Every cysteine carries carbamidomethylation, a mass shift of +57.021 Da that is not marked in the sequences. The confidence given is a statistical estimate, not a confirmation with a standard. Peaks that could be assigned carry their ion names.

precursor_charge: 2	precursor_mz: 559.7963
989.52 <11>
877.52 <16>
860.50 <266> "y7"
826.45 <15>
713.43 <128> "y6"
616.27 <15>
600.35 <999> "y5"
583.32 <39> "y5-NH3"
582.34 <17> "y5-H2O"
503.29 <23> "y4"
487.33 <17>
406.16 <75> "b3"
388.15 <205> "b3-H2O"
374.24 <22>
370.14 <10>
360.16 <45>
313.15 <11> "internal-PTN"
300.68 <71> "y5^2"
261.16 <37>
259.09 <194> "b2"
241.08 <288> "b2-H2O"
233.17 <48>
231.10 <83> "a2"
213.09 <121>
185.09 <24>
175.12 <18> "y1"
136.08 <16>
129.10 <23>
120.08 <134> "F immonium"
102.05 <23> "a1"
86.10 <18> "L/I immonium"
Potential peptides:
* [+42.0106]-SEFIPTNLR (85%)
Modified residues: acetylation on the N-terminus
Elemental formula: C50H79N13O16
Calculated mass: 1117.5768 Da
Share of listed intensity explained: 86%
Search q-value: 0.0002
Order not shown by the fragments: S1-E2, T6-L8

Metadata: The sample was prepared from Prevotella intermedia ATCC 25611 = DSM 20706. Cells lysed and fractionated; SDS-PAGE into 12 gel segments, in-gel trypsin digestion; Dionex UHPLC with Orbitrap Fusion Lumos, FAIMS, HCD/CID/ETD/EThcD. Enzyme: trypsin. Run on Orbitrap Fusion Lumos.